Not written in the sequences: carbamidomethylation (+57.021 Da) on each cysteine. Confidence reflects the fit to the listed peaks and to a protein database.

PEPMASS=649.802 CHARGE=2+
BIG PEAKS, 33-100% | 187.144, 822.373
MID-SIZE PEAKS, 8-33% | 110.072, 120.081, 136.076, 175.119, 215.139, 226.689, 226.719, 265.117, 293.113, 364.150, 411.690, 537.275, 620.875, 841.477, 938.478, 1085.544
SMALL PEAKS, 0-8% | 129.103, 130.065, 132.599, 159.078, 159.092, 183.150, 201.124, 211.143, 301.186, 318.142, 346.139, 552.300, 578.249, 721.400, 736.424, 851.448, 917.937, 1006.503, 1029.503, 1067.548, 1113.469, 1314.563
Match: EYALPFGWCR
Estimated confidence: firm
Elemental formula: C61H83N15O15S; Bonds covered: 5 of 9; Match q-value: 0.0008; Protein match: Neuralized-like protein 4 (NEURL4, Q96JN8); Observed mass: 1297.589 Da
Peak labels:
ion	m/z
imm(F)	120.081
imm(Y)	136.076
imm(W)	159.092
y1	175.119
LP-CO internal	183.150
LP internal	211.143
a2	265.117
b2	293.113
b3-H2O	346.139
b3	364.150
y6(2+)	411.690
y4	578.249
y6	822.373

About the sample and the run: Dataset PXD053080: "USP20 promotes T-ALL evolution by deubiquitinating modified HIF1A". organism=Homo sapiens. The peptides result from digestion with trypsin. The instrument was Orbitrap Exploris 480. Fragments with a clear isotope pattern were recalculated as singly charged ions.